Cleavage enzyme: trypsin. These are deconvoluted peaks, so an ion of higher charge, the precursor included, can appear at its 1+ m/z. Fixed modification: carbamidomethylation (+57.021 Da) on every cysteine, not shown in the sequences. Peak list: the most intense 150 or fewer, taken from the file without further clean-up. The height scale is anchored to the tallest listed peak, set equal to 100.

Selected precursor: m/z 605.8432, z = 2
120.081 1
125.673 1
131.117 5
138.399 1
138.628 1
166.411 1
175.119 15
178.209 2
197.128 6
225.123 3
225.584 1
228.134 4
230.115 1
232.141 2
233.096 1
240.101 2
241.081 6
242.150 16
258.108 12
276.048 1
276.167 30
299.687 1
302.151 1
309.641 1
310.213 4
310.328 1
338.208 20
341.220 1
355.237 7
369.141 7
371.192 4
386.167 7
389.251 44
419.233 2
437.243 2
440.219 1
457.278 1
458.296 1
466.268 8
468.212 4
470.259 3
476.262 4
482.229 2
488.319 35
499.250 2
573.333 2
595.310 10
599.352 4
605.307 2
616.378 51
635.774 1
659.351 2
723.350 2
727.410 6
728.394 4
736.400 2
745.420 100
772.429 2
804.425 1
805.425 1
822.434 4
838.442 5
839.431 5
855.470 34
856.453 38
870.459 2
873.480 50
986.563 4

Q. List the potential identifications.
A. (-17.03)-QLLQEQVLTR
Chance of being right: 0.99

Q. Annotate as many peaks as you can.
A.
- 745.420: y6
- 616.378: y5
- 873.480: y7
- 389.251: y3
- 856.453: y7-17
- 488.319: y4
- 855.470: y7-18
- 276.167: y2
- 338.208: b3
- 242.150: int. LQ
- 175.119: y1
- 258.108: int. QE
- 595.310: b5
- 466.268: b4
- 355.237: int. LLQ
- 386.167: int. QEQ
- 197.128: a2
- 727.410: y6-18
- 822.434: b7
- 728.394: y6-17
- 310.213: a3
- 228.134: int. QV
- 986.563: y8
- 371.192: int. LQE
- 599.352: y5-17
- 470.259: int. EQVL
- 225.123: b2
- 437.243: y7(2+)
- 499.250: int. LQEQ
- 341.220: int. QVL
- 804.425: b7-18
- 230.115: int. QE-28
- 299.687: y5-18(2+)

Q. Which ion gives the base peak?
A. The annotation at m/z 745.420 is y6, which stands for the last 6 residues (EQVLTR), charge 1+.

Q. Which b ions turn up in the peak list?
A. b2, b3, b4, b5 and b7.